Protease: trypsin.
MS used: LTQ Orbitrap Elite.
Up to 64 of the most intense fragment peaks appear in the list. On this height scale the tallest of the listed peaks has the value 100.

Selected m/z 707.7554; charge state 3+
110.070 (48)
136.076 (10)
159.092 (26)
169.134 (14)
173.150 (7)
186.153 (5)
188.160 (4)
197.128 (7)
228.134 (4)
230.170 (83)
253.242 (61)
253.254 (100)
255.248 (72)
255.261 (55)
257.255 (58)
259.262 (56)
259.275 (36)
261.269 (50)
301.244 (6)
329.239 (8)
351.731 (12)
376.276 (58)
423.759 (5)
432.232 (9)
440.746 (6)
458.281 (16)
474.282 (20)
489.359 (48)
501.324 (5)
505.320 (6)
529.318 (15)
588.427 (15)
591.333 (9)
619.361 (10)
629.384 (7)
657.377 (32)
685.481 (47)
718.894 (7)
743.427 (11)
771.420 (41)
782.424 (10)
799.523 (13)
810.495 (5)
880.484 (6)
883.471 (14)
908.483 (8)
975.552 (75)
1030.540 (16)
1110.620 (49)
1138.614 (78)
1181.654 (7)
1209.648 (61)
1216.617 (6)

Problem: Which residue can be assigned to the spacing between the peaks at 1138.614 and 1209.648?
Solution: With a residue mass of 71.037, alanine (A) matches the gap of 71.034.

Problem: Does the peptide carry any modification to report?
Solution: Yes. Mods: a TMT 6/10/11-plex tag on the N-terminus, a TMT 6/10/11-plex tag on K1 and a TMT 6/10/11-plex tag on K13.

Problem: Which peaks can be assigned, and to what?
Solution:
376.276: y(1)
489.359: y(2)
588.427: y(3)
685.481: y(4)
799.523: y(5)
351.731: b(2)++
423.759: b(4)++
975.552: b(5)
1138.614: b(6)
1209.648: b(7)
718.894: b(9)++
1110.620: a(6)
1181.654: a(7)
136.076: imm. Y
230.170: whole tag

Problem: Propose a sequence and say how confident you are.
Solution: {"(tmt)-K(tmt)DGSEYAINPVIK(tmt)": "99%"}
Likely also present: (tmt)-VEAQNHWFTYNEK(tmt), 3+, precursor 708.70. Ions: b(2) 458.281, y(2) 505.320, b(3) 529.318, y(3) 619.361, b(4) 657.377, b(5) 771.420, y(4) 782.424, y(5) 883.471, b(6) 908.483, y(6) 1030.540, y(7) 1216.617